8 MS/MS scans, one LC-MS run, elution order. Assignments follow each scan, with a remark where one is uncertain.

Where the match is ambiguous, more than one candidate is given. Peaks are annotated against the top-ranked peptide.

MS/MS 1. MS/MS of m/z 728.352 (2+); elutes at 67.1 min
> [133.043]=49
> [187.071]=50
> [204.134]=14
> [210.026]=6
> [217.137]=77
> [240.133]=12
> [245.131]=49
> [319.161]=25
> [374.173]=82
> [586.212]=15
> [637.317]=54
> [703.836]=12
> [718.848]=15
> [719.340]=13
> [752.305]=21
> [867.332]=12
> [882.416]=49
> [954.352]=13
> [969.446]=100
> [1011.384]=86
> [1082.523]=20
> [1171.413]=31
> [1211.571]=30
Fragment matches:
* 217.14 = a_2+
* 245.13 = b_2+
* 374.17 = b_3+
* 637.32 = y_6+
* 719.34 = precursor-H2O++
* 882.42 = y_9+
* 969.45 = y_10+
* 1082.52 = y_11+
* 1211.57 = y_12+
Peptide: MIEISGSTPGHNGR (highly likely, 90%)
Cleavages seen: 5 of 13
Protein: Enzyme (PP_2002, Q88LD3)
Stretches of unproven order: M1-I2, G6-T8, P9-R14

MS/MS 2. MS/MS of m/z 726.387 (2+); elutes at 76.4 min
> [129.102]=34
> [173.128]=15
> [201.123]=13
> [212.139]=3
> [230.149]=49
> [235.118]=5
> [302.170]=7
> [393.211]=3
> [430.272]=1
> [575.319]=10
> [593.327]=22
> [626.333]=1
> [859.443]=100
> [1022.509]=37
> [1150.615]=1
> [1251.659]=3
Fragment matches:
* 173.13 = a_2+
* 201.12 = b_2+
* 212.14 = int(TK-H2O)
* 230.15 = int(TK)
* 302.17 = b_3+
* 393.21 = int(TKY)
* 430.27 = b_4+
* 575.32 = b_5-H2O+
* 593.33 = b_5+
* 626.33 = y_11++
* 859.44 = y_8+
* 1022.51 = y_9+
* 1150.62 = y_10+
* 1251.66 = y_11+
Peptide: SITKYPMTVQGAR (highly likely, 90%)
Cleavages seen: 4 of 12
Protein: Transcription elongation factor GreA (greA, Q88DU7)
Stretches of unproven order: S1-I2, P6-R13

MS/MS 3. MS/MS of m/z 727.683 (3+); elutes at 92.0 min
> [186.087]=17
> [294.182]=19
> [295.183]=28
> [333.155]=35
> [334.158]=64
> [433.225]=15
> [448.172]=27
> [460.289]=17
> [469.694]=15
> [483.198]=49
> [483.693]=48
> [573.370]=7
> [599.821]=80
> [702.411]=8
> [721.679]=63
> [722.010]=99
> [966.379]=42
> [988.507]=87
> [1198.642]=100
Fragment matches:
* 186.09 = b_2+
* 448.17 = b_8-NH3++
* 460.29 = y_4+
* 483.20 = b_9-H2O++
* 483.69 = b_9-NH3++
* 573.37 = y_5+
* 599.82 = y_11++
* 702.41 = y_6+
* 721.68 = precursor-H2O+++
* 722.01 = precursor-NH3+++
* 966.38 = b_9-NH3+
* 988.51 = y_9+
* 1198.64 = y_11+
Peptide: QGKEDC[+57.0215]HGAPLGNDEIALTR (highly likely, 90%)
Cleavages seen: 6 of 19
Protein: Transketolase (tktA, Q88D62)
Stretches of unproven order: Q1-G2, K3-A9, P10-L11, G12-D14, A17-R20

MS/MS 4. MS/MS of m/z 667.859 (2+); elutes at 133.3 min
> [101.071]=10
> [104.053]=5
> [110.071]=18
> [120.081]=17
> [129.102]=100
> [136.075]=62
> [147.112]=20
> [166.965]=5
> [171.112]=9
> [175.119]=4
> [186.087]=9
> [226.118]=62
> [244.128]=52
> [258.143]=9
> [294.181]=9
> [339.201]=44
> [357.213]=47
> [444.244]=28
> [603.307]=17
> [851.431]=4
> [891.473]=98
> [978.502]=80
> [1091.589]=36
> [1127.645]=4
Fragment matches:
* 101.07 = Imm-Q
* 104.05 = Imm-M
* 120.08 = Imm-F
* 129.10 = y_1-H2O+
* 147.11 = y_1+
* 186.09 = int(GQ)
* 226.12 = b_2-H2O+
* 244.13 = b_2+
* 294.18 = y_2+
* 339.20 = b_3-H2O+
* 357.21 = b_3+
* 444.24 = b_4+
* 891.47 = y_8+
* 978.50 = y_9+
* 1091.59 = y_10+
Peptide: DKLSPGQLAMFK (highly likely, 90%)
Cleavages seen: 5 of 11
Protein: DUF1329 domain-containing protein (PP_0766, Q88PT2)
Stretches of unproven order: D1-K2, P5-M10

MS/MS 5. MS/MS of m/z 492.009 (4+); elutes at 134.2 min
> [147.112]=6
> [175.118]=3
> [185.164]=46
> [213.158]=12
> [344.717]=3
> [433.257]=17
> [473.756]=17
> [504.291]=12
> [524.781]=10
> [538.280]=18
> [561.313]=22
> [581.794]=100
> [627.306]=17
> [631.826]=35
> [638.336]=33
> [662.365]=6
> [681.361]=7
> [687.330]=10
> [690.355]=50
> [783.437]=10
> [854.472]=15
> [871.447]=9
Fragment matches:
* 175.12 = y_1+
* 344.72 = y_5++
* 433.26 = b_3+
* 473.76 = y_7++
* 504.29 = b_4+
* 538.28 = y_8++
* 561.31 = b_5+
* 581.79 = y_9++
* 638.34 = y_10++
* 662.37 = a_6+
* 690.36 = b_6+
Peptide: RYLAGELSEEEFRPLR (almost certain, 99%)
Cleavages seen: 9 of 15
Protein: Sulphite reductase hemoprotein, beta subunit (cysI, Q88KB9)
Stretches of unproven order: R1-L3, F12-L15

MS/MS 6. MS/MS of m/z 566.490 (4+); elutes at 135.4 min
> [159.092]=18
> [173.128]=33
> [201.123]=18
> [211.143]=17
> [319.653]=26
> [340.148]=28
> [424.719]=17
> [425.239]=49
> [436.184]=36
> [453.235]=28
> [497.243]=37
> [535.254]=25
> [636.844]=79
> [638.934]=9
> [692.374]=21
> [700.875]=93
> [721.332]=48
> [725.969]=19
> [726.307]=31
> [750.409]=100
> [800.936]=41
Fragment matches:
* 159.09 = Imm-W
* 436.18 = y_3+
* 497.24 = y_8++
* 535.25 = y_4+
* 638.93 = y_15+++
* 721.33 = y_5+
* 725.97 = y_18+++
* 726.31 = y_18+++ isotope
Peptide: SGGFHFDYDEDSGKWVC[+57.0215]EK (highly likely, 90%)
Cleavages seen: 6 of 18
Protein: Iron-sulfur cluster assembly protein CyaY (cyaY, Q88CF6)
Stretches of unproven order: G2-F4, H5-D11, S12-K14, C17-K19

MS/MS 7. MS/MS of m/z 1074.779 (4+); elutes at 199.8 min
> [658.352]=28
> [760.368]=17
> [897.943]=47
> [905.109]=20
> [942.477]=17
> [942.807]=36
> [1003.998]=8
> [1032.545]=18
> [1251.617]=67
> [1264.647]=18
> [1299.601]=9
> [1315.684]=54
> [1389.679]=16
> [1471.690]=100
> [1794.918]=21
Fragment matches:
* 760.37 = b_14++
* 897.94 = b_16++
* 942.48 = b_26+++
* 942.81 = b_26+++ isotope
* 1251.62 = b_23++
* 1471.69 = y_12+
* 1794.92 = y_15+
Peptide: AMTSDPENRVPHLAFQPDSLSAHPILPIEAC[+57.0215]ESAYYLR (about even, 60%); another sequence or form (about even, 40%)

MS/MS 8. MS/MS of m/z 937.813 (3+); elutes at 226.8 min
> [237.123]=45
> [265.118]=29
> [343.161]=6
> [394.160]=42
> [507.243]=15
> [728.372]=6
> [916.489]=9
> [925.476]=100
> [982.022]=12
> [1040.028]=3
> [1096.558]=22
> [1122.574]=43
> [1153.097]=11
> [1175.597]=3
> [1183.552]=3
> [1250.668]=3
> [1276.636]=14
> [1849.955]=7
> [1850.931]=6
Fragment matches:
* 237.12 = a_2+
* 265.12 = b_2+
* 343.16 = int(LND)
* 394.16 = b_3+
* 507.24 = b_4+
* 925.48 = y_17++
* 982.02 = y_18++
* 1096.56 = y_20++
* 1122.57 = y_10+
* 1153.10 = y_21++
* 1250.67 = y_11+
* 1849.96 = y_17+
Peptide: TYELLNDIPGVSC[+57.0215]VKPMGALYAFPR (highly likely, 90%)
Cleavages seen: 8 of 24
Protein: Glutamate-pyruvate aminotransferase AlaA (alaA, Q88LQ7)
Stretches of unproven order: T1-Y2, N6-D7, P9-V14, P16-R25

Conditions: The specimen is from Pseudomonas putida KT2440. Sample conditions: strain: PaW85 (KT2440 isogenic); material: whole cells; genotype: wild type; medium: M9 glucose + casamino acids; time: mid-log phase. The proteins were cleaved with trypsin. Tandem mass spectra were obtained on LTQ Orbitrap XL.